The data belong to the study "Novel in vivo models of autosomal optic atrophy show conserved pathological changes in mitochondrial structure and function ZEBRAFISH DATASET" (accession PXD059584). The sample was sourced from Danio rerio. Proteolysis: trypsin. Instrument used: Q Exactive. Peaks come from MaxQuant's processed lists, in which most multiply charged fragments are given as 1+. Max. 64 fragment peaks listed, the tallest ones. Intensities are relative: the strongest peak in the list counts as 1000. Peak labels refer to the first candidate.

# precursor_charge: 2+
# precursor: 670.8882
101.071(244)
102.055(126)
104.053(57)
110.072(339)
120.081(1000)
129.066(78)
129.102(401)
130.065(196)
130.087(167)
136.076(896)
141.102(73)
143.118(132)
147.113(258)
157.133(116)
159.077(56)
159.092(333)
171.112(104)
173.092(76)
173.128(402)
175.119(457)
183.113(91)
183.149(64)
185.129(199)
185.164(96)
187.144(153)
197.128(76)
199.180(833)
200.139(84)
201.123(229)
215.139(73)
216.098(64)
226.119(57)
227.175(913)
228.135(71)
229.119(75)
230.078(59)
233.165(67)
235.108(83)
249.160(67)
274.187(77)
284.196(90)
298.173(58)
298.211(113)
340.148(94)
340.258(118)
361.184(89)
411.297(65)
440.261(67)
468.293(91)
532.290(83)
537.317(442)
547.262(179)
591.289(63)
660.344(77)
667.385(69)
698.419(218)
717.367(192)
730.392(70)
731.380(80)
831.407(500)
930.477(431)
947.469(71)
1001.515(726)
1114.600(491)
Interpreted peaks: 102.055 -> imm(E), 143.118 -> int. AV-28, 157.133 -> int. IA-28, 159.092 -> imm(W), 171.112 -> int. AV, 175.119 -> y1, 185.129 -> int. IA, 199.180 -> a2, 227.175 -> b2, 284.196 -> int. IAV, 298.211 -> int. LIA, 340.258 -> b3, 361.184 -> y3, 411.297 -> b4, 547.262 -> y4, 660.344 -> y5, 717.367 -> y6, 831.407 -> y7, 930.477 -> y8, 1001.515 -> y9, 1114.600 -> y10
Hits:
1. ILIAVNGIWGER (confidence 0.99)
Calculated monoisotopic mass: 1339.7612 Da
Error: +0.5 ppm
Intensity explained: 47%
Backbone bonds with an ion: 9 of 11
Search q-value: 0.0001
Protein match: Alanine--glyoxylate aminotransferase (agxta, Q6DG86)
Species: Danio rerio
Measured neutral mass: 1339.762 Da
Order taken from the database: G10-E11